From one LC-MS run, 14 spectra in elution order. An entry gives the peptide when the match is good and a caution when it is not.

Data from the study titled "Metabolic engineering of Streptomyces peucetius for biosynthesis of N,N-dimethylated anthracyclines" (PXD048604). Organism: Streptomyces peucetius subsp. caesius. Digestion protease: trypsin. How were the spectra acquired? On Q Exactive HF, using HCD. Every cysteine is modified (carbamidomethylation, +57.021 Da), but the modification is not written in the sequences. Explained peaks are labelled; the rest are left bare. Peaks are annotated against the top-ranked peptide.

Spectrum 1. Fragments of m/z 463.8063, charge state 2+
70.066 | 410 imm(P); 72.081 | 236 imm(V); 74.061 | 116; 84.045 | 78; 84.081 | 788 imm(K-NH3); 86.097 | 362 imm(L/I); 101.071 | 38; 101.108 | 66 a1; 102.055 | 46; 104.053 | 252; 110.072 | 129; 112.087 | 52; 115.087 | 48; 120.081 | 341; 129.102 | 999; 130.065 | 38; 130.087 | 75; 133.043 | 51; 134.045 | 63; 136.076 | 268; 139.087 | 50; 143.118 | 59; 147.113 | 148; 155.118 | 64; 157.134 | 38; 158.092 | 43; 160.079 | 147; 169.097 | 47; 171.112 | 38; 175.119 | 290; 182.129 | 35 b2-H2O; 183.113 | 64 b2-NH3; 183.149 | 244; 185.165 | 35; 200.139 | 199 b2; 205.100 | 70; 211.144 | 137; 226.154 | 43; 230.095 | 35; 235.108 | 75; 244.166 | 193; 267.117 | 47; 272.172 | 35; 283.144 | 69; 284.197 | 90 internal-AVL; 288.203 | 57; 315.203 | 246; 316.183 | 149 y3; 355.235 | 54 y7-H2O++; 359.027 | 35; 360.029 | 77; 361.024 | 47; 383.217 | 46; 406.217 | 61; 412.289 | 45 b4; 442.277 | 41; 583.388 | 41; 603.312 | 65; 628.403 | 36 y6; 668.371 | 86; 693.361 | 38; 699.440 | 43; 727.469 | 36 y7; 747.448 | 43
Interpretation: KAVLAKPLS (70%) / something unlisted (30%)
Measured neutral mass: 925.598 Da

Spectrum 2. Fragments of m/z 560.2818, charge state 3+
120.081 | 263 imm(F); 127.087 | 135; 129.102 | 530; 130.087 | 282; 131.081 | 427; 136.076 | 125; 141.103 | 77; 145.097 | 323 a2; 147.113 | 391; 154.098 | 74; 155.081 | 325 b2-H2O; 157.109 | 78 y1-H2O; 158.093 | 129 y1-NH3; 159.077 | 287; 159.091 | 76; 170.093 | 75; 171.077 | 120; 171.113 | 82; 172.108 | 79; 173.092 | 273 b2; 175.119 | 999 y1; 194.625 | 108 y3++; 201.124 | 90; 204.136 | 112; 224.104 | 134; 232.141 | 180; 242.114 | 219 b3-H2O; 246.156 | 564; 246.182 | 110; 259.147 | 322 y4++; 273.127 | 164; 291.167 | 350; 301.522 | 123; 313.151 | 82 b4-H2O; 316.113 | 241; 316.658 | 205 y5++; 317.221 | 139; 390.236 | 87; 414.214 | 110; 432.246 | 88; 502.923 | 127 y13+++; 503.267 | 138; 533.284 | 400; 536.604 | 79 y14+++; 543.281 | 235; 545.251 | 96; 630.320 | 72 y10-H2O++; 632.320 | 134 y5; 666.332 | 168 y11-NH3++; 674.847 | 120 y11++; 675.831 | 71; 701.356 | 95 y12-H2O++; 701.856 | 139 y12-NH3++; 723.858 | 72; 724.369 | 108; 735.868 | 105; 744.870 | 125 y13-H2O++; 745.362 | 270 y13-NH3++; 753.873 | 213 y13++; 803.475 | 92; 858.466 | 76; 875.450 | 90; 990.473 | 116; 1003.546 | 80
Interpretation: ATSAAFNRLDDEGRR (90%)
Cleavages seen: 7 of 14 | Measured neutral mass: 1677.824 Da

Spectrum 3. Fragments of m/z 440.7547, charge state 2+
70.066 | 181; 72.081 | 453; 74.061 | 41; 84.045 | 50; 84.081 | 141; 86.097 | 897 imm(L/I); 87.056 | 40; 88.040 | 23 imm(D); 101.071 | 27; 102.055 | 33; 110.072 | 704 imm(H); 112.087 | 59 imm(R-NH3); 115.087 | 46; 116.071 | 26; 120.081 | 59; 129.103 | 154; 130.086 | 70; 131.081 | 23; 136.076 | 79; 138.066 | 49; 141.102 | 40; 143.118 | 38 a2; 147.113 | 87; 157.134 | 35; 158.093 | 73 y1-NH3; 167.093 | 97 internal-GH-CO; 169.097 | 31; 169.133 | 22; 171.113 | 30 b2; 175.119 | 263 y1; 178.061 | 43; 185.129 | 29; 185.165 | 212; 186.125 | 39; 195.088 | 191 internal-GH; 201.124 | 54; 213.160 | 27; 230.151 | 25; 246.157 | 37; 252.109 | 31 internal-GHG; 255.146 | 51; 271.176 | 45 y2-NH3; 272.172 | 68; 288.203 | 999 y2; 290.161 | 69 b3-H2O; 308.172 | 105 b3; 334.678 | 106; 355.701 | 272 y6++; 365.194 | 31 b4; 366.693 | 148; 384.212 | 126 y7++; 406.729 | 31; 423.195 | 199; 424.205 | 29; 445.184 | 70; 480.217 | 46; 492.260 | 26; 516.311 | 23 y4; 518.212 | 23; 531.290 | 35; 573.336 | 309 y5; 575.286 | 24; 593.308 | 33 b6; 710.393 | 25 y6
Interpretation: LGHGLDLR (99%)
Cleavages seen: 6 of 7 | Source protein: Enoyl-CoA hydratase-related protein (OGH68_23095, A0ABY6IAN0) | Measured neutral mass: 879.495 Da

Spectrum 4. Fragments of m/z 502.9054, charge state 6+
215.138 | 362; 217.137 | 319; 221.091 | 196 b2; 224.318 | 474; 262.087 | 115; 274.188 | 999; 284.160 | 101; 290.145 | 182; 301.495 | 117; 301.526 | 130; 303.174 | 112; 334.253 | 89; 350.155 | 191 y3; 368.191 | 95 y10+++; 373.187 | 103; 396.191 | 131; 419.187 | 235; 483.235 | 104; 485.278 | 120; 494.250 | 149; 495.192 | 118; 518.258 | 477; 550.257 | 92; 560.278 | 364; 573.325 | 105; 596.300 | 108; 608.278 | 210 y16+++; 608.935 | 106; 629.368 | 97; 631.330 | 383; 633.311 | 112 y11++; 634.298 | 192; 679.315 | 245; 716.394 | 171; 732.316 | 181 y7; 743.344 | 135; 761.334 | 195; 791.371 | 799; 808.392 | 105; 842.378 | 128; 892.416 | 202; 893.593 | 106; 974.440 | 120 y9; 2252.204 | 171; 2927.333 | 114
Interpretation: GYYGGDHQIAKPTTEEYKEITSGHGHH (90%)
Cleavages seen: 7 of 26 | Measured neutral mass: 3011.389 Da

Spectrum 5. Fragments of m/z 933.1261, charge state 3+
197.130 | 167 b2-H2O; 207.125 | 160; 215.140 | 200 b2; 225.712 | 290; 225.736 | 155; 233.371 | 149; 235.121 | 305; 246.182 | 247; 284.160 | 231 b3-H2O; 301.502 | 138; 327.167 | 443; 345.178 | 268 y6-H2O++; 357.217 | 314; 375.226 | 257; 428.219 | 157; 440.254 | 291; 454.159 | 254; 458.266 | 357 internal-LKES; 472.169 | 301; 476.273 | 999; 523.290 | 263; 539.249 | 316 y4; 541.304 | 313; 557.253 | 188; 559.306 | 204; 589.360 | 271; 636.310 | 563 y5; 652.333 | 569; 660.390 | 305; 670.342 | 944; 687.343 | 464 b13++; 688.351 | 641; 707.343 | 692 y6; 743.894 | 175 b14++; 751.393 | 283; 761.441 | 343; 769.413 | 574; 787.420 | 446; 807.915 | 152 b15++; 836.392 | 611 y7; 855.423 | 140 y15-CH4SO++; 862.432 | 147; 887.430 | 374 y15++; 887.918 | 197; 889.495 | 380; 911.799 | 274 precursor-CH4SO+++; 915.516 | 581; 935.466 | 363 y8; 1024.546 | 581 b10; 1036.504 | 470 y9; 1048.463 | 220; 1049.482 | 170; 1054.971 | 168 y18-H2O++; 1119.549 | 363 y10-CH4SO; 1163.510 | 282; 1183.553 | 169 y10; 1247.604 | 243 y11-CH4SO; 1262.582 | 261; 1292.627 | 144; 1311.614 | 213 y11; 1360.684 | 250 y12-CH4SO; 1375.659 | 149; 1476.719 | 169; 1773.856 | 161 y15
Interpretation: ITSAGLKESHPHDIQM(ox)TVEAPNYSR (90%)
Cleavages seen: 11 of 24 | Source protein: Inosine-5'-monophosphate dehydrogenase (guaB, A0ABY6IA49) | Measured neutral mass: 2796.356 Da

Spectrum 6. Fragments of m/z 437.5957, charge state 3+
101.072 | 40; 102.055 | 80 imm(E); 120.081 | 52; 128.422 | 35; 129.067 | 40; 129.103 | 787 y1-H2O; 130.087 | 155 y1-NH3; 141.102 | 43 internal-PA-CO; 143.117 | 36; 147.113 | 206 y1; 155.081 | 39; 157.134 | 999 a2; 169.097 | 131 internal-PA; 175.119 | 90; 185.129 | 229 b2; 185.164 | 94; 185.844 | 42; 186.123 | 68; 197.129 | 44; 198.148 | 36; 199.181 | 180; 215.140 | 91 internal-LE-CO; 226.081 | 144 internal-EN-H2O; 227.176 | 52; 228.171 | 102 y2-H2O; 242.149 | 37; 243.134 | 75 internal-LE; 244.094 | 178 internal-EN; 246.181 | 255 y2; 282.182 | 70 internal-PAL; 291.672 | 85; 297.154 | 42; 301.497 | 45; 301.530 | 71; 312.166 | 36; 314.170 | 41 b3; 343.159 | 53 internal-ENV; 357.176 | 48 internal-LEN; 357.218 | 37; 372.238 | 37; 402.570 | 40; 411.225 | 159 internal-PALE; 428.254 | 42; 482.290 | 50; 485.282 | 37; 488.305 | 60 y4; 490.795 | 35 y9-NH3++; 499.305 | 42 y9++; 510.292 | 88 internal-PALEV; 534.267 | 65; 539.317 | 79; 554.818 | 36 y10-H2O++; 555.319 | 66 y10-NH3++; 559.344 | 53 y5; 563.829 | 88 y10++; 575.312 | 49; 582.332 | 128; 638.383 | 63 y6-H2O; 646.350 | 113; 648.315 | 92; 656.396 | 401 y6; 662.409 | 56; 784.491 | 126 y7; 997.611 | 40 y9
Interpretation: ALENVKPALEVK (99%)
Cleavages seen: 8 of 11 | Measured neutral mass: 1309.765 Da

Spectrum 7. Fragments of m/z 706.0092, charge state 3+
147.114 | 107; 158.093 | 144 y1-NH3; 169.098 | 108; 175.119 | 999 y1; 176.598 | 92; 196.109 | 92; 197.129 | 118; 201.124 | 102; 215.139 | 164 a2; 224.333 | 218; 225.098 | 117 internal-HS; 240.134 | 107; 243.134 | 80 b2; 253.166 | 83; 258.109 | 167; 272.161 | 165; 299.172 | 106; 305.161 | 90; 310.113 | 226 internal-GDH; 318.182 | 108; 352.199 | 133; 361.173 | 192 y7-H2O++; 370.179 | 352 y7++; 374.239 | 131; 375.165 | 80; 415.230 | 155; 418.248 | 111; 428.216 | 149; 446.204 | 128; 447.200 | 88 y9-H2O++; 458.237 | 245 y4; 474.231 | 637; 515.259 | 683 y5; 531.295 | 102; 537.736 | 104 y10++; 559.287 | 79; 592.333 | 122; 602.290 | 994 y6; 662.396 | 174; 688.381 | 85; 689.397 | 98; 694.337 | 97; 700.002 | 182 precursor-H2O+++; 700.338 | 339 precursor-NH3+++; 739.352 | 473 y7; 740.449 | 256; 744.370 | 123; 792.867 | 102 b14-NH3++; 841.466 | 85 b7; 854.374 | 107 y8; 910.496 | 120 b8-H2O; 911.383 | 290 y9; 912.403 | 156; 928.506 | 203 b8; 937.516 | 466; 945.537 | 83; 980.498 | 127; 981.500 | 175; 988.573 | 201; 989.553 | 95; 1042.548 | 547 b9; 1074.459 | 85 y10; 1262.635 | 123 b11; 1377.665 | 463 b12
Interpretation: ELIRIDTSNYGDHSGPGER (99%)
Cleavages seen: 11 of 18 | Source protein: M20/M25/M40 family metallo-hydrolase (OGH68_07065, A0ABY6I5I4) | Measured neutral mass: 2115.006 Da

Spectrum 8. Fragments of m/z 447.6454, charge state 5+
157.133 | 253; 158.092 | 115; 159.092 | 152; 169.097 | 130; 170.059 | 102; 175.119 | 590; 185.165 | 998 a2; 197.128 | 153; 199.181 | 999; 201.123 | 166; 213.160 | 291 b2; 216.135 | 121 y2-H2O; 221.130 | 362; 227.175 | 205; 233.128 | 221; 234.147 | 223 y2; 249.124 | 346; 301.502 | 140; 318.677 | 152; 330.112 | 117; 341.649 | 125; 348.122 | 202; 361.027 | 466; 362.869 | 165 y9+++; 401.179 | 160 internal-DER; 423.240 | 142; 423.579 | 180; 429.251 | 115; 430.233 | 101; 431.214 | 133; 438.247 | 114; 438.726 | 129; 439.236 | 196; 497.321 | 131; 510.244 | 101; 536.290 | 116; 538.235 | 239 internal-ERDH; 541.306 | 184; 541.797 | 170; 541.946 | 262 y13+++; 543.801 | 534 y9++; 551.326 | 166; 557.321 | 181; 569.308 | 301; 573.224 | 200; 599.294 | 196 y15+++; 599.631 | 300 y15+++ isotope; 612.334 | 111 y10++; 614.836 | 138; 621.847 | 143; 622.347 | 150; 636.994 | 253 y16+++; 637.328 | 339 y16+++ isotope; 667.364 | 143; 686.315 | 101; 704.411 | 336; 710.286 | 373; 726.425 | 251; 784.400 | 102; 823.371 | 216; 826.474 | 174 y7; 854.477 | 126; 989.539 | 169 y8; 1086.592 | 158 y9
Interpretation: VILIGDERDHPYERPPLSK (99%)
Cleavages seen: 9 of 18 | Measured neutral mass: 2233.191 Da

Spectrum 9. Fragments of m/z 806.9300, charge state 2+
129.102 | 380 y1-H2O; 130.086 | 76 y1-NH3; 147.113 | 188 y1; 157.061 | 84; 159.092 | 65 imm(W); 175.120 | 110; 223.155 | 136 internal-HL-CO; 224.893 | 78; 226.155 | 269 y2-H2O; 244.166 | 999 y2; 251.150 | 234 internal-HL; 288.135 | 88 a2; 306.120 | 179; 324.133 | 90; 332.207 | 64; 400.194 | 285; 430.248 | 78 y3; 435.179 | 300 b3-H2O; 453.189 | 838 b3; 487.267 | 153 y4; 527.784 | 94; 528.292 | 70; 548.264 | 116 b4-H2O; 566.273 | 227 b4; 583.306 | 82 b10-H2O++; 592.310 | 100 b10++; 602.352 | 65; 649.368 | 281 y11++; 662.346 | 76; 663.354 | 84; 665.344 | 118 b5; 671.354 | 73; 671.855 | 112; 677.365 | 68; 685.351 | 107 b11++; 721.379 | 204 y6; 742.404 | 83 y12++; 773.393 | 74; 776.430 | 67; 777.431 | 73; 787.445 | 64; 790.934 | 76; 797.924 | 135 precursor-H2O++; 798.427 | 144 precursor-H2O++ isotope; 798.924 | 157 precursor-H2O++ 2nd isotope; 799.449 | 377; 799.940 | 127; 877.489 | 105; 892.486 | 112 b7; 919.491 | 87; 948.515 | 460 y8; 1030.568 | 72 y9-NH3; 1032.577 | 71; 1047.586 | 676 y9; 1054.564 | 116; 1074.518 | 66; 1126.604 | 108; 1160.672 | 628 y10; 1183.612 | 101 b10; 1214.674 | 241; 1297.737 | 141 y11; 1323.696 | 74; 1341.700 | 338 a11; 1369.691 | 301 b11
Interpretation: EWHLVARPHGWPK (99%)
Cleavages seen: 10 of 12 | Measured neutral mass: 1611.845 Da

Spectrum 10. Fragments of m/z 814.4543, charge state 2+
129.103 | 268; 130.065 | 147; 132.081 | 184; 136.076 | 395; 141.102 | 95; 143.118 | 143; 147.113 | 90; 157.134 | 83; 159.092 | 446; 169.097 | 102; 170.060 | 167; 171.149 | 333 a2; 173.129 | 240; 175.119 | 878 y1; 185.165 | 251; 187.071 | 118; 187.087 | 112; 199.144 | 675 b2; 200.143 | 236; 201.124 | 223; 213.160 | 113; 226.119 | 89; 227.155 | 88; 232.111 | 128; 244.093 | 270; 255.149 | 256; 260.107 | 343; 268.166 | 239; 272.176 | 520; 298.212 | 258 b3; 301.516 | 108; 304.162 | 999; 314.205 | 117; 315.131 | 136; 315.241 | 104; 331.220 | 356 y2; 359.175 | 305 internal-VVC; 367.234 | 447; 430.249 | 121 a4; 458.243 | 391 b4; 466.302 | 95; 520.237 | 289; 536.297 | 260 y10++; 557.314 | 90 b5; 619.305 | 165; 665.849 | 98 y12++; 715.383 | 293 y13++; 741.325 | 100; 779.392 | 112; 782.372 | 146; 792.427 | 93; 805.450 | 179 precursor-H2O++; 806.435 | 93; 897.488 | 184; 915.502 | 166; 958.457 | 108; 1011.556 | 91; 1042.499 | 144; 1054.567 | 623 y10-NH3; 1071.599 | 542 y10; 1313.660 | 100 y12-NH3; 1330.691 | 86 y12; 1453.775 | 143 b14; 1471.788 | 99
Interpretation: VVVCVPSGITGVERR (90%)
Cleavages seen: 6 of 14 | Source protein: Cell shape-determining protein MreB (mreB, A0ABY6IHJ0) | Measured neutral mass: 1626.894 Da

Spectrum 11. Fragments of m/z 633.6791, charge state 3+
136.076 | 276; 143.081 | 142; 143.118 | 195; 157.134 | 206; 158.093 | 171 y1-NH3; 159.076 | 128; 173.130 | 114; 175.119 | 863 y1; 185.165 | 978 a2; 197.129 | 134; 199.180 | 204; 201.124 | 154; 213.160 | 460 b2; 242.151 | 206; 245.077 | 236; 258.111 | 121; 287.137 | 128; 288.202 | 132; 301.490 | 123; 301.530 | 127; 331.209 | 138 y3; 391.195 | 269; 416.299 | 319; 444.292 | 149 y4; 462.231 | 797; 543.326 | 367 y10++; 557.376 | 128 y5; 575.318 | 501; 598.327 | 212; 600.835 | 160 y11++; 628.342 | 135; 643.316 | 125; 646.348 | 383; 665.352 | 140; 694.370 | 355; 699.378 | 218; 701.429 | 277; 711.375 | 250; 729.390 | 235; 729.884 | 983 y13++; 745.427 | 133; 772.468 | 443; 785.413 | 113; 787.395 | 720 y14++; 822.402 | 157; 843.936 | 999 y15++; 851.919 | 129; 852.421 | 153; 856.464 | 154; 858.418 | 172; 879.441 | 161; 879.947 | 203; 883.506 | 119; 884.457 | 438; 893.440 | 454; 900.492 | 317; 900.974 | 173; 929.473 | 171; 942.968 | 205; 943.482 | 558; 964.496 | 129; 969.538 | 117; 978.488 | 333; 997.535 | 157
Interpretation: VLLDEEDGRDTVLLGVR (99%)
Cleavages seen: 9 of 16 | Source protein: Bifunctional protein PyrR (pyrR, A0ABY6I273) | Measured neutral mass: 1898.015 Da
Apparently also in the isolation window: ARAEGLTGQLQAAVDKLR/3 at m/z 633.03, with y2 at 288.202; y3 at 416.299; b6 at 598.327; b7 at 699.378; y6 at 701.429; y7 at 772.468; b9 at 884.457

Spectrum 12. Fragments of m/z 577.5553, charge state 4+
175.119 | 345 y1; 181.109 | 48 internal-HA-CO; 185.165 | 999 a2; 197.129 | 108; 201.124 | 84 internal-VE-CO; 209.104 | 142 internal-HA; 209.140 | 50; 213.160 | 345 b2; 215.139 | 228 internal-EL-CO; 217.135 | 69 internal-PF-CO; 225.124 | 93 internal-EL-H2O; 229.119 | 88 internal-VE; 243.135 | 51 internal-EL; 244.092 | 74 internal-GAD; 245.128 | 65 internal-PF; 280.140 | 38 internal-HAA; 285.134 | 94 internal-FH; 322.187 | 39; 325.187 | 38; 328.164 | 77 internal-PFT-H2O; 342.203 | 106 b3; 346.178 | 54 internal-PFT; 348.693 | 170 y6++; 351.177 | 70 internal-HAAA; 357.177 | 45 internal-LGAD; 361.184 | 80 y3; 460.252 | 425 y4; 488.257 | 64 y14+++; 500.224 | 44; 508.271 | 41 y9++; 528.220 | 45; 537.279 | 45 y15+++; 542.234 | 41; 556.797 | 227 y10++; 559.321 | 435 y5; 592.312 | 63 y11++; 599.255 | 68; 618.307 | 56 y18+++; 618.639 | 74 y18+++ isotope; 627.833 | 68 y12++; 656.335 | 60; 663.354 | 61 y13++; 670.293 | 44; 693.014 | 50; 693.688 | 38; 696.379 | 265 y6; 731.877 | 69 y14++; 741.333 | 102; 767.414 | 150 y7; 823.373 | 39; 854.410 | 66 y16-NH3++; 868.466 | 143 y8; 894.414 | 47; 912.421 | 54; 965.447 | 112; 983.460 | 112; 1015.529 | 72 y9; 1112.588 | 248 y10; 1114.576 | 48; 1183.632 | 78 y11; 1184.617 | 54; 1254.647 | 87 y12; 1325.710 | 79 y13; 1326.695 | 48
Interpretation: LVELGADFHAAAPFTAHVVADR (99%)
Cleavages seen: 17 of 21 | Measured neutral mass: 2306.192 Da

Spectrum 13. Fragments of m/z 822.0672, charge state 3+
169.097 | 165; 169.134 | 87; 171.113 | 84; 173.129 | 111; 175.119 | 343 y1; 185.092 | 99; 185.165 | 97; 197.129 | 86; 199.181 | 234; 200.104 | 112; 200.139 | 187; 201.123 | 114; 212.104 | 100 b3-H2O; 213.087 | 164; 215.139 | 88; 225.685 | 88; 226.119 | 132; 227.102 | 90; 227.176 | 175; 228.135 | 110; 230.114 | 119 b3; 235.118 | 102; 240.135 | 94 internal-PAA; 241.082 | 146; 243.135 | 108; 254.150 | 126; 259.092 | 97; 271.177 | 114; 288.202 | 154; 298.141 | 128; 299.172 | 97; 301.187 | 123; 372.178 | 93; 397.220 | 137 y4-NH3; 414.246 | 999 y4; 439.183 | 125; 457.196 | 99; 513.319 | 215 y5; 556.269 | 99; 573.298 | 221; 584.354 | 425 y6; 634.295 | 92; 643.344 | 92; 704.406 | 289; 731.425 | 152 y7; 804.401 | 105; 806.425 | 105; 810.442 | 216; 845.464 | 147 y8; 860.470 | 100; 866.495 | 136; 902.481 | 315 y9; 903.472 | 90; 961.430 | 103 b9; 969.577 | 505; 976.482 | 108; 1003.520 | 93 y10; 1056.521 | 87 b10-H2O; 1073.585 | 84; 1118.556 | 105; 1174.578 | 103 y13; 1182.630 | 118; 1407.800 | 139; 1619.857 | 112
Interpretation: ATGTECLDILDTGGGTGNFAVPAAR (90%)
Cleavages seen: 11 of 24 | Measured neutral mass: 2463.180 Da

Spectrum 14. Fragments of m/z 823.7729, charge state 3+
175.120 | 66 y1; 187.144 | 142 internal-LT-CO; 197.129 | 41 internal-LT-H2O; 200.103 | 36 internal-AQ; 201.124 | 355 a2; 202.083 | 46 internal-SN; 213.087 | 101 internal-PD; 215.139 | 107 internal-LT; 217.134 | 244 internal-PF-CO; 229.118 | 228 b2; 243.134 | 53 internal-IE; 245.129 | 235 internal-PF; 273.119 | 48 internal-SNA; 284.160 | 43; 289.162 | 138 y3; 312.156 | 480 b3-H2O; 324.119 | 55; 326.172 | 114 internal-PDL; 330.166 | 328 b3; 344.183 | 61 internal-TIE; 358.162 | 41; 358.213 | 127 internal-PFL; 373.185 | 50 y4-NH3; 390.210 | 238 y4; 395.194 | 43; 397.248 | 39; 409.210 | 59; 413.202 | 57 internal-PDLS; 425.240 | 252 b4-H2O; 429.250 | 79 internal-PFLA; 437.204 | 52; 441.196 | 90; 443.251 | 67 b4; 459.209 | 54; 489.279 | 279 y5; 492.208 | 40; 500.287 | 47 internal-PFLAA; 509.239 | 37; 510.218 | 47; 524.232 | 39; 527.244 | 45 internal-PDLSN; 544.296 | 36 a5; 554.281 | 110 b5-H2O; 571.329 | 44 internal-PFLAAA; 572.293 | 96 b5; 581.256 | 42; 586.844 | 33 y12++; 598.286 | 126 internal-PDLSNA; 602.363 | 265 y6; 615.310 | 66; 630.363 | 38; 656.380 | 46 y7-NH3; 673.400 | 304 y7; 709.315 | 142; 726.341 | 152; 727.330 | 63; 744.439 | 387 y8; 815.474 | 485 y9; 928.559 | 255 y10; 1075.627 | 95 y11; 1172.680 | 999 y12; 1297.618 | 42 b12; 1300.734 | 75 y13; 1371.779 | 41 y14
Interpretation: DLTIEPDLSNAQPFLAAALVTGGR (99%)
Cleavages seen: 17 of 23 | Source protein: 3-phosphoshikimate 1-carboxyvinyltransferase (aroA, A0ABY6IEF2) | Measured neutral mass: 2468.297 Da